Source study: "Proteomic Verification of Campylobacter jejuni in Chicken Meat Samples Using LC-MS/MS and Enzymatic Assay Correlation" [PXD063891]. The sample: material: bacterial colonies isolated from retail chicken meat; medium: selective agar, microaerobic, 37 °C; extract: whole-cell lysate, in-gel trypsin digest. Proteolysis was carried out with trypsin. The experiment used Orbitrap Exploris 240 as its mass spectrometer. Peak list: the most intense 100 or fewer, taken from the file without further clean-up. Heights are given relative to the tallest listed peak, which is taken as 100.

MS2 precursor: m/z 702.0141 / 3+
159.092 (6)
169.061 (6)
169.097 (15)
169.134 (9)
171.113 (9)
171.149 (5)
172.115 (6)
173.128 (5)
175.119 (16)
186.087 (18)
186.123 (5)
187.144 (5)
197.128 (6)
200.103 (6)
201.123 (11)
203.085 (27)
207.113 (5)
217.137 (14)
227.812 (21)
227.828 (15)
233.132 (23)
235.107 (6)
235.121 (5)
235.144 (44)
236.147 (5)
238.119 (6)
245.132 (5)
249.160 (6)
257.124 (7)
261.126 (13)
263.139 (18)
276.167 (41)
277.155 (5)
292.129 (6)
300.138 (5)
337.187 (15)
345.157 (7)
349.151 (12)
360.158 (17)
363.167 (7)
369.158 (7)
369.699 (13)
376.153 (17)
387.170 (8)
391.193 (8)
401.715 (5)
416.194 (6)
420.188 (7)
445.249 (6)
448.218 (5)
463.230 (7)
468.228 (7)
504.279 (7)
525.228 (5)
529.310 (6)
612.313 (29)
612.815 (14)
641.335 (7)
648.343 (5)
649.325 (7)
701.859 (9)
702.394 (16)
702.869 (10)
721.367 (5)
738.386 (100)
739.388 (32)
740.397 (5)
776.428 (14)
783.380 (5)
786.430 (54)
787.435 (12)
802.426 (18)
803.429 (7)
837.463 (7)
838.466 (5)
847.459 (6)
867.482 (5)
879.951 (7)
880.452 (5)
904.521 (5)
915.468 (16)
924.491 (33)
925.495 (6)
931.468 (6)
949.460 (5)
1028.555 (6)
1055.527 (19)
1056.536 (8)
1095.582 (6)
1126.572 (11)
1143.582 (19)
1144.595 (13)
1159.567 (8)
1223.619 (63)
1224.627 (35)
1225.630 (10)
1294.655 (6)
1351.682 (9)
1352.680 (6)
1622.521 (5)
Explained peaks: 169.097 = AP internal, 169.134 = VP-CO internal, 175.119 = y1, 186.087 = GQ internal, 197.128 = VP internal, 200.103 = QA internal, 203.085 = AM internal, 207.113 = SF-CO internal, 235.107 = SF internal, 235.121 = PH internal, 235.144 = a2, 236.147 = a2 M+1, 245.132 = b2-H2O, 257.124 = GQA internal, 263.139 = b2, 276.167 = y2, 292.129 = SFG internal, 300.138 = PAM internal, 349.151 = YGQ internal, 363.167 = ASFG internal, 369.699 = y6++, 387.170 = PAMS internal, 391.193 = y3, 420.188 = YGQA internal, 448.218 = b4, 463.230 = PHLD internal, 504.279 = y4, 612.313 = y11++, 612.815 = y11++ M+1, 641.335 = y5, 721.367 = y6-NH3, 738.386 = y6, 739.388 = y6 M+1, 740.397 = y6 M+2, 837.463 = y7, 838.466 = y7 M+1, 924.491 = y8, 925.495 = y8 M+1, 1055.527 = y9, 1056.536 = y9 M+1, 1126.572 = y10, 1223.619 = y11, 1224.627 = y11 M+1, 1225.630 = y11 M+2, 1294.655 = y12, 1351.682 = y13, 1352.680 = y13 M+1
Peptide call: VYGQASFGAPAMSVPHLDTR
Posterior probability: 0.99
PTMs: none
Elemental formula: C93H142N26O28S
Calculated monoisotopic mass: 2103.0208 Da
Mass error: -0.1 ppm
Explained intensity: 58%
Cleavages seen: 15 of 19
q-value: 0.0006
Residues whose order the peaks leave open: V1-Y2, G3-Q4, A5-F7